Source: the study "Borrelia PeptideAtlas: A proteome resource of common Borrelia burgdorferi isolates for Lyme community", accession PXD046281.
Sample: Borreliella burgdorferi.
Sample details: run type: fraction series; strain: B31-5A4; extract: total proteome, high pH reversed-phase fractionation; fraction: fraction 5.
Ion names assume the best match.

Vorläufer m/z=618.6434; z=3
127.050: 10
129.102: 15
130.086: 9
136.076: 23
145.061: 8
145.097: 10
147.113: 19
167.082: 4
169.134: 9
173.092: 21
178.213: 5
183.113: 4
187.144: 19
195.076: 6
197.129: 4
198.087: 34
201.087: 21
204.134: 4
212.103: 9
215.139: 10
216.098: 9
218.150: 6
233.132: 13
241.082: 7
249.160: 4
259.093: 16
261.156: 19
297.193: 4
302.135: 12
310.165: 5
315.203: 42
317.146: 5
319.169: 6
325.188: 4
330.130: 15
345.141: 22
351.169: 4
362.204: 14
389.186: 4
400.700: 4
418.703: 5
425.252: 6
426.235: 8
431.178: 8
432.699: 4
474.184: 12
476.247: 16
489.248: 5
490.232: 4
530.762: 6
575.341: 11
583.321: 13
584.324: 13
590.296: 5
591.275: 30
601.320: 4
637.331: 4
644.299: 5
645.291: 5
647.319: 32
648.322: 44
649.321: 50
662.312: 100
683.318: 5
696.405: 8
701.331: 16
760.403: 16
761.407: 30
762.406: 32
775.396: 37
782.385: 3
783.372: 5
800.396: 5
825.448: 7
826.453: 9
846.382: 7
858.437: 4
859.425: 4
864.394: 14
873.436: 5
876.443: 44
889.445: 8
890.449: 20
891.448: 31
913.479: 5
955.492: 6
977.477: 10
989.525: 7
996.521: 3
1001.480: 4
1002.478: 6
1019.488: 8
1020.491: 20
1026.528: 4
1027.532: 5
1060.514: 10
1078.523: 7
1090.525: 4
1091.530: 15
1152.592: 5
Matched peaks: -
Best candidate: unknown
Neutral mass: 1852.908 Da